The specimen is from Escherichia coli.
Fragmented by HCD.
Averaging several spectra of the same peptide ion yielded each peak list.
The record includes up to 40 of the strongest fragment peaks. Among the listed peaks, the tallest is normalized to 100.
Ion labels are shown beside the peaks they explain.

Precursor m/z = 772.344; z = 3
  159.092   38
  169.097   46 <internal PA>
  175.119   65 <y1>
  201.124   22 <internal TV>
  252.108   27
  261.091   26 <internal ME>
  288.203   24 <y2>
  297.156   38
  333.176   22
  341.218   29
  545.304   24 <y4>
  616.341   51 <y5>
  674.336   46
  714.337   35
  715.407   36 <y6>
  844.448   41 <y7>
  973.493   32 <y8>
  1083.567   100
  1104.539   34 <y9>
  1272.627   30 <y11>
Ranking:
  QMMETVC[+57.0215]YPAMEEVAQELR (prob. 99%)
Mods: carbamidomethylation on C7
Chemical formula: C96H155N25O33S4
Calculated mass: 2314.0102 Da
Bonds covered: 9 of 18
Protein's organism: Escherichia coli